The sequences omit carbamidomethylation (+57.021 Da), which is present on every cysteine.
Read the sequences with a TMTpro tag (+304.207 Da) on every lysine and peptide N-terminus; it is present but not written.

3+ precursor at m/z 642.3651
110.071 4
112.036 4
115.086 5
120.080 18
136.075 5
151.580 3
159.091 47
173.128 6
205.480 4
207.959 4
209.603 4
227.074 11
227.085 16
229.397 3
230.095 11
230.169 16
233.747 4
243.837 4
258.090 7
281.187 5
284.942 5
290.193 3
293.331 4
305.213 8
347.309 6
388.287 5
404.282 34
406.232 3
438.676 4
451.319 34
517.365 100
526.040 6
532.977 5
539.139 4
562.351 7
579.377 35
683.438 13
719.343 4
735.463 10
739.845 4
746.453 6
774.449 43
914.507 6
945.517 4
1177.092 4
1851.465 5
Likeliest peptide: VIPCWTEGVQK, probability 0.99
Modified residues: only the fixed ones
Monoisotopic mass: 1924.0737 Da
Share of listed intensity explained: 64%
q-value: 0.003
Neutral mass: 1924.073 Da
Peak identities:
159.091 imm W
230.095 internal PC-CO
258.090 internal PC
290.193 y2²⁺
305.213 whole tag
404.282 b1
451.319 y1
517.365 b2
562.351 y2-NH3
579.377 y2
735.463 y4
746.453 a4
774.449 b4

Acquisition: Digested with trypsin. Mass spectrometer: Orbitrap Exploris 480. Peaks come from MaxQuant's processed lists, in which most multiply charged fragments are given as 1+.